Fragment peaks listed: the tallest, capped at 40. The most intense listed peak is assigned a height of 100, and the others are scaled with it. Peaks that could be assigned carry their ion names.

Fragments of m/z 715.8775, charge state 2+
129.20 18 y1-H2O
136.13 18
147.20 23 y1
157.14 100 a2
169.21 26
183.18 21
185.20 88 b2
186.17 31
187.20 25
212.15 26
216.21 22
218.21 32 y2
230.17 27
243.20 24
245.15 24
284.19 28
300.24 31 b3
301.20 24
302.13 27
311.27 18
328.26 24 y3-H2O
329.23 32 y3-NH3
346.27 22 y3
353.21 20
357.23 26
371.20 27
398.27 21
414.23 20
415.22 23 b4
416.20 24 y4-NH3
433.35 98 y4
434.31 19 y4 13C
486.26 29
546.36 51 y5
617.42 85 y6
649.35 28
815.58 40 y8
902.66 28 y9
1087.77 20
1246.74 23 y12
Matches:
1) IADDNSVVALSQAK (0.99)
Formula: C60H103N17O23
Calculated mass: 1429.7413 Da
Matched intensity: 59%
Bond coverage: 11 of 13
Organism: Apis mellifera
Precursor neutral mass: 1429.740 Da
Residues whose order the peaks leave open: I1-A2

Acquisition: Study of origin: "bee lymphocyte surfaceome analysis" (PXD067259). organism=Apis mellifera. Recorded for this sample: material: hemocytes; extract: cell-surface tryptic shaving peptides. Proteolytic enzyme: trypsin. MS/MS on Orbitrap Exploris 240, fragmentation by HCD. Expect fragment mass errors of up to 0.5 m/z.